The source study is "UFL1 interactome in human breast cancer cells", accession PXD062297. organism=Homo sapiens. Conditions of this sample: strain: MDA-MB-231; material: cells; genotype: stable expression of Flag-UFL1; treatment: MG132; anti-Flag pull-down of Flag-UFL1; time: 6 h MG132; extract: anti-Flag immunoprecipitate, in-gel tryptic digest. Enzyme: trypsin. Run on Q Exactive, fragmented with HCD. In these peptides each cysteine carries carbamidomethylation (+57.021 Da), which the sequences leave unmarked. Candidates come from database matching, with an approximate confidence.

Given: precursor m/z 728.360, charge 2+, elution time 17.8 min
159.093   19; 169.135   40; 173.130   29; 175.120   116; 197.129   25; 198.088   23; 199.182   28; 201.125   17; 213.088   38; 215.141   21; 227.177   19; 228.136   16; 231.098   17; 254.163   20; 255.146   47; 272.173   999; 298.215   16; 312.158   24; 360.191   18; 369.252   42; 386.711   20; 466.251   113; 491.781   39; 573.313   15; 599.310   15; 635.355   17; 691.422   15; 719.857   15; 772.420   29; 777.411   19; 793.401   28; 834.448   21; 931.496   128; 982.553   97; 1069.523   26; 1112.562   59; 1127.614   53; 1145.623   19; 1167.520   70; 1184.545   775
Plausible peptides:
#1 RGFGFVEFEDPR (90%)
Mods: none | Monoisotopic mass: 1454.6943 Da | Share of listed intensity explained: 67% | Backbone bonds with an ion: 4 of 11 | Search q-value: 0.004 | Organism: Homo sapiens | Precursor neutral mass: 1454.705 Da
Matched peaks:
y1 175.12
y2 272.17
b7 793.40
b9 1069.52
b10 1184.55
y2-H2O 254.16
y2-NH3 255.15
b10-NH3 1167.52
int. DP 213.09